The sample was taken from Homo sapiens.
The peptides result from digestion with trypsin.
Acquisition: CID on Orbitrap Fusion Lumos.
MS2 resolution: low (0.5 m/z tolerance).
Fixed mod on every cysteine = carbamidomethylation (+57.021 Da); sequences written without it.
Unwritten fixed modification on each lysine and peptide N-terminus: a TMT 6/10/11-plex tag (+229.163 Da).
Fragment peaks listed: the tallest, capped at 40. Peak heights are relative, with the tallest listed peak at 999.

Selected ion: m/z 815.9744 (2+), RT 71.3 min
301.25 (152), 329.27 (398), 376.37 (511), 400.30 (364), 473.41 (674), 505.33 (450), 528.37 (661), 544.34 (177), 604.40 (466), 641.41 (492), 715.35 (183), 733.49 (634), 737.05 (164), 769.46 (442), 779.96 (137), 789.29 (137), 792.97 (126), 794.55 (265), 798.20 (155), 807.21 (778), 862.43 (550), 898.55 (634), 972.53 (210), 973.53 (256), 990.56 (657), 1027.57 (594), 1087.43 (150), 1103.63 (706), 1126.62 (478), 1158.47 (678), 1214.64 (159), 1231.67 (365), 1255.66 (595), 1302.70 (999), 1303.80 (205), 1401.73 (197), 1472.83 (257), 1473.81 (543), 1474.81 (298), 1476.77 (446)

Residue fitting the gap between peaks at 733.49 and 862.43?
Peak-to-peak difference 128.94; matches glutamate (E), residue mass 129.04.

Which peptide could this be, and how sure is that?
  VAQLQEEVEK [99%]

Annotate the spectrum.
a1 301.25, b1 329.27, y1 376.37, b2 400.30, y2 505.33, b3 528.37, y3 604.40, b4 641.41, y4-H2O 715.35, y4 733.49, b5 769.46, parent-H2O 2+ 807.21, y5 862.43, b6 898.55, y6-H2O 972.53, y6-NH3 973.53, y6 990.56, b7 1027.57, y7 1103.63, b8 1126.62, y8-NH3 1214.64, y8 1231.67, b9 1255.66, y9 1302.70, y9 isotope 1303.80